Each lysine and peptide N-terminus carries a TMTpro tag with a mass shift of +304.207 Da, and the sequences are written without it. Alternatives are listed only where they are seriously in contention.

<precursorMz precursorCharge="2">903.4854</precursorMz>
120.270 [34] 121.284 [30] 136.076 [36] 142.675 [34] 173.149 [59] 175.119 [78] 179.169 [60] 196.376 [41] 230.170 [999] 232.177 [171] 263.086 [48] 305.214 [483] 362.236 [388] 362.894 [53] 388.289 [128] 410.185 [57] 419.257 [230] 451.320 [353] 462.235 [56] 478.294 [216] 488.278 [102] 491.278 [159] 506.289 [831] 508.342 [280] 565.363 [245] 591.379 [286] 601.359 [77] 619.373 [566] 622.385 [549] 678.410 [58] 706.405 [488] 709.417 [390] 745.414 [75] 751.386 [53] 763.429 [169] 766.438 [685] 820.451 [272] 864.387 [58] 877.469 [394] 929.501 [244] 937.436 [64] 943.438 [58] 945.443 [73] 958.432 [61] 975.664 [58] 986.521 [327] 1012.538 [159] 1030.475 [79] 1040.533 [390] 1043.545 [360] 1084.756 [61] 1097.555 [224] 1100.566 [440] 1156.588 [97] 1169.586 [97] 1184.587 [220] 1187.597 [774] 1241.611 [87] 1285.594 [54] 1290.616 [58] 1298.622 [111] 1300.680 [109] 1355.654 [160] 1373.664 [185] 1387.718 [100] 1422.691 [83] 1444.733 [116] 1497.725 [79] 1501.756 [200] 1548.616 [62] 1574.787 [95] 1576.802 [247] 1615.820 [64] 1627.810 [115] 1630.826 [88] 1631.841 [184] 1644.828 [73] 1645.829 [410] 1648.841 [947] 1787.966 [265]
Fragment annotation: 451.32 = y1 +K, 508.34 = y2 +G, 565.36 = y3 +G, 622.39 = y4 +G, 709.42 = y5 +S, 766.44 = y6 +G, 929.50 = y7 +Y, 986.52 = y8 +G, 1043.55 = y9 +G, 1100.57 = y10 +G, 1187.60 = y11 +S, 1300.68 = y12 +I, 1387.72 = y13 +S, 1444.73 = y14 +G, 362.24 = b1 +G, 419.26 = b2 +G, 506.29 = b3 +S, 619.37 = b4 +I, 706.41 = b5 +S, 763.43 = b6 +G, 820.45 = b7 +G, 877.47 = b8 +G, 1040.53 = b9 +Y, 1097.56 = b10 +G, 1184.59 = b11 +S, 1241.61 = b12 +G, 1298.62 = b13 +G, 1355.65 = b14 +G, 1169.59 = y11-H2O, 488.28 = b3-H2O, 601.36 = b4-H2O, 745.41 = b6-H2O, 478.29 = a3, 591.38 = a4, 678.41 = a5, 1012.54 = a9, 1156.59 = a11, 136.08 = Imm-Y, 305.21 = whole tag
Leading candidate: GGSISGGGYGSGGGK (near certain)
Mods: only the fixed ones; Formula: C64[13C]14H126N18[15N]4O26; Precursor error: -0.1 ppm; Explained intensity: 66%; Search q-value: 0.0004; Source protein: Keratin, type II cytoskeletal 2 epidermal (KRT2, P35908); Taxon: Homo sapiens; Measured neutral mass: 1804.956 Da

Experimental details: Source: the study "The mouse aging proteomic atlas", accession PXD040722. Biological source: Mus musculus. Conditions of this sample: strain: C57BL/6J; genotype: wild type; mixed in run: ages 6, 15, 24 and 30 months. Protease: trypsin. Mass spectrometer: Orbitrap Fusion Lumos.